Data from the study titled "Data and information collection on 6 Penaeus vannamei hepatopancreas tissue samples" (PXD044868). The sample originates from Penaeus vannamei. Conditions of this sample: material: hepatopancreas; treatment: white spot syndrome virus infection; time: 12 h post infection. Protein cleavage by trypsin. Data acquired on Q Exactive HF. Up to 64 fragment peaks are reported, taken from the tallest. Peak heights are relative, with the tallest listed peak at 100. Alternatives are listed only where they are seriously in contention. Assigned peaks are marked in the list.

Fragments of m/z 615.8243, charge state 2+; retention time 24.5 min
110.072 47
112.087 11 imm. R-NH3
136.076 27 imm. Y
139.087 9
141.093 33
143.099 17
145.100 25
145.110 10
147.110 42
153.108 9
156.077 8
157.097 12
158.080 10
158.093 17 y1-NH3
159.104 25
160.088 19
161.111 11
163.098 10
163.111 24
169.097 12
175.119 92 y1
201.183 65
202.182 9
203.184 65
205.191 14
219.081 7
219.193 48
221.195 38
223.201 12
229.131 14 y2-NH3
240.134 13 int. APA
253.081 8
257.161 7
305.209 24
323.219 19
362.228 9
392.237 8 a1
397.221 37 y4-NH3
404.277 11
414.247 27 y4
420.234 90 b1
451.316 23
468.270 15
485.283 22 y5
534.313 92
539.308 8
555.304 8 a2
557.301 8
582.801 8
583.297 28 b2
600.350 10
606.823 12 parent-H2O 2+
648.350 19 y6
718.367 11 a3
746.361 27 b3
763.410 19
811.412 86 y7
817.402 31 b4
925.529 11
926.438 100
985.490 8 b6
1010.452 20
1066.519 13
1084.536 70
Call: [iTRAQ8plex]-DYYAPAAR
Confidence: very high
Modified residues: an iTRAQ 8-plex tag on the N-terminus
Elemental formula: C49[13C]7H83N14[15N]O16
Precursor error: -0.6 ppm
Explained intensity: 36%
Backbone bonds with an ion: 6 of 7
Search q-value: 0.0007
Organism: Penaeus vannamei
Observed mass: 1229.634 Da
Order taken from the database: P5-A6